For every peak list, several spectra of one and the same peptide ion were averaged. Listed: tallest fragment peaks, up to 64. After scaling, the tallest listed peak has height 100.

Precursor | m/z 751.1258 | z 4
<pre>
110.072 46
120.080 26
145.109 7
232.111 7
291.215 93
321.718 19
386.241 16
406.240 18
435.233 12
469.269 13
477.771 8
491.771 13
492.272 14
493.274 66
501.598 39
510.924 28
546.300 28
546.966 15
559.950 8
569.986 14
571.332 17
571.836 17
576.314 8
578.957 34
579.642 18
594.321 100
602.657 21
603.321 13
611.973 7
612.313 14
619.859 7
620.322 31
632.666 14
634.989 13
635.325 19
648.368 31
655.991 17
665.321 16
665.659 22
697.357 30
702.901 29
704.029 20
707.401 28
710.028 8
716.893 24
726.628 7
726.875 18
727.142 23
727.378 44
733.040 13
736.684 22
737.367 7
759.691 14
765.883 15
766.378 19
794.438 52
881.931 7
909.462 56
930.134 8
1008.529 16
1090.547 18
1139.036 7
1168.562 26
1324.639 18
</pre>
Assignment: (+144.10)-RK(+144.10)S(+79.97)ELGAEPGHFGVC(+57.02)VDSLTSDK(+144.10)
ID confidence: 99%
Elemental formula: C117[13C]9H206N34[15N]3O43PS
Intensity explained: 71%
Taxon: Mus musculus
Identified fragments: y1 = 291.215, y2 = 406.240, y3 = 493.274, y4 = 594.321, y5 = 707.401, y6 = 794.438, y7 = 909.462, y8 = 1008.529, y9 = 1168.562, y11 = 1324.639, y15(2+) = 881.931, b4(2+) = 435.233, b5(2+) = 491.771, b8(2+) = 620.322, b10(2+) = 697.357, b11(2+) = 765.883, b11(3+) = 510.924, b12(3+) = 559.950, b13(3+) = 578.957, b14(3+) = 611.973, b15(3+) = 665.321, b17(3+) = 736.684, y4-H2O = 576.314, b3-H3PO4(2+) = 321.718, b4-H3PO4(2+) = 386.241, b8-H3PO4(2+) = 571.332, b9-H3PO4(2+) = 619.859, b10-H3PO4(2+) = 648.368, b11-H3PO4(2+) = 716.893, b18-H2O(2+) = 1139.036, prec-H3PO4(4+) = 726.628, imm(H) = 110.072, imm(F) = 120.080, cleaved tag = 145.109, b5(2+)+i = 492.272, b8-H3PO4(2+)+i = 571.836, b14(3+)+i = 612.313, b15(3+)+i = 665.659, prec-H3PO4(4+)+i = 726.875, b11(2+)+i = 766.378

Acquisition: The sample was taken from Mus musculus. Fragmented using HCD.